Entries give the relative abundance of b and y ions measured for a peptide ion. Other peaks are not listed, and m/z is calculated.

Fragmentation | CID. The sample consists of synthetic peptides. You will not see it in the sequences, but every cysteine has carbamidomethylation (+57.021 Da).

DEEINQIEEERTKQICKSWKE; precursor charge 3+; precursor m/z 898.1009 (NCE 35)
m_z 276.155 abundance 20 ion y(2)
m_z 339.184 abundance 40 ion y(5)^2
m_z 374.119 abundance 160 ion b(3)
m_z 462.235 abundance 10 ion y(3)
m_z 487.203 abundance 60 ion b(4)
m_z 539.771 abundance 10 ion y(8)^2
m_z 549.267 abundance 60 ion y(4)
m_z 601.246 abundance 20 ion b(5)
m_z 654.342 abundance 30 ion y(10)^2
m_z 677.362 abundance 50 ion y(5)
m_z 729.305 abundance 90 ion b(6)
m_z 732.393 abundance 110 ion y(11)^2
m_z 796.914 abundance 150 ion y(12)^2
m_z 807.884 abundance 30 ion b(13)^2
m_z 837.392 abundance 110 ion y(6)
m_z 842.389 abundance 70 ion b(7)
m_z 861.436 abundance 200 ion y(13)^2
m_z 871.913 abundance 110 ion b(14)^2
m_z 925.957 abundance 280 ion y(14)^2
m_z 928.455 abundance 40 ion b(15)^2
m_z 950.476 abundance 60 ion y(7)
m_z 971.432 abundance 20 ion b(8)
m_z 982.499 abundance 350 ion y(15)^2
m_z 1008.471 abundance 20 ion b(16)^2
m_z 1046.528 abundance 160 ion y(16)^2
m_z 1072.518 abundance 130 ion b(17)^2
m_z 1078.535 abundance 60 ion y(8)
m_z 1100.474 abundance 30 ion b(9)
m_z 1103.550 abundance 999 ion y(17)^2
m_z 1116.034 abundance 40 ion b(18)^2
m_z 1160.092 abundance 420 ion y(18)^2
m_z 1206.630 abundance 30 ion y(9)
m_z 1209.074 abundance 210 ion b(19)^2
m_z 1224.613 abundance 250 ion y(19)^2
m_z 1229.517 abundance 10 ion b(10)
m_z 1273.121 abundance 30 ion b(20)^2
m_z 1307.678 abundance 30 ion y(10)

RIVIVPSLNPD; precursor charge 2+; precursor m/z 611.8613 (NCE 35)
m_z 231.098 abundance 400 ion y(2)
m_z 345.140 abundance 80 ion y(3)
m_z 369.261 abundance 10 ion b(3)
m_z 458.225 abundance 10 ion y(4)
m_z 482.345 abundance 110 ion b(4)
m_z 496.816 abundance 70 ion b(9)^2
m_z 545.257 abundance 90 ion y(5)
m_z 581.413 abundance 589 ion b(5)
m_z 642.309 abundance 539 ion y(6)
m_z 741.378 abundance 100 ion y(7)
m_z 765.498 abundance 20 ion b(7)
m_z 854.462 abundance 20 ion y(8)
m_z 878.582 abundance 180 ion b(8)
m_z 992.625 abundance 999 ion b(9)

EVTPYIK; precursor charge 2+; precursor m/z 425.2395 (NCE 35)
m_z 147.113 abundance 50 ion y(1)
m_z 229.118 abundance 20 ion b(2)
m_z 260.197 abundance 50 ion y(2)
m_z 260.660 abundance 10 ion y(4)^2
m_z 311.184 abundance 150 ion y(5)^2
m_z 520.313 abundance 999 ion y(4)
m_z 621.361 abundance 120 ion y(5)

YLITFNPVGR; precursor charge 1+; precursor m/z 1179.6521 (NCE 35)
m_z 390.239 abundance 59 ion b(3)
m_z 428.262 abundance 999 ion y(4)
m_z 491.286 abundance 166 ion b(4)
m_z 542.305 abundance 547 ion y(5)
m_z 638.355 abundance 71 ion b(5)
m_z 689.373 abundance 701 ion y(6)
m_z 752.398 abundance 166 ion b(6)
m_z 790.421 abundance 404 ion y(7)
m_z 903.505 abundance 262 ion y(8)
m_z 948.519 abundance 119 ion b(8)
m_z 1005.540 abundance 36 ion b(9)
m_z 1016.589 abundance 143 ion y(9)

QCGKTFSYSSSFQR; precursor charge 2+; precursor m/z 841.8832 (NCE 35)
m_z 303.178 abundance 67 ion y(2)
m_z 346.118 abundance 89 ion b(3)
m_z 450.246 abundance 111 ion y(3)
m_z 474.213 abundance 44 ion b(4)
m_z 537.278 abundance 133 ion y(4)
m_z 605.280 abundance 44 ion y(10)^2
m_z 624.310 abundance 289 ion y(5)
m_z 690.798 abundance 89 ion b(12)^2
m_z 697.839 abundance 178 ion y(12)^2
m_z 711.342 abundance 555 ion y(6)
m_z 722.329 abundance 111 ion b(6)
m_z 754.827 abundance 67 ion b(13)^2
m_z 777.854 abundance 311 ion y(13)^2
m_z 809.361 abundance 466 ion b(7)
m_z 874.405 abundance 377 ion y(7)
m_z 961.437 abundance 755 ion y(8)
m_z 972.424 abundance 67 ion b(8)
m_z 1059.456 abundance 44 ion b(9)
m_z 1108.506 abundance 577 ion y(9)
m_z 1209.553 abundance 999 ion y(10)
m_z 1337.648 abundance 67 ion y(11)
m_z 1380.589 abundance 22 ion b(12)
m_z 1394.670 abundance 200 ion y(12)
m_z 1508.647 abundance 67 ion b(13)

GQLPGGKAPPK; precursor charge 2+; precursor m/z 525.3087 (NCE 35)
m_z 186.087 abundance 280 ion b(2)
m_z 244.166 abundance 20 ion y(2)
m_z 299.171 abundance 170 ion b(3)
m_z 341.218 abundance 100 ion y(3)
m_z 376.227 abundance 260 ion y(8)^2
m_z 412.255 abundance 30 ion y(4)
m_z 432.769 abundance 250 ion y(9)^2
m_z 452.256 abundance 10 ion b(10)^2
m_z 597.372 abundance 10 ion y(6)
m_z 654.393 abundance 50 ion y(7)
m_z 709.399 abundance 80 ion b(8)
m_z 751.446 abundance 999 ion y(8)
m_z 806.452 abundance 20 ion b(9)
m_z 864.530 abundance 70 ion y(9)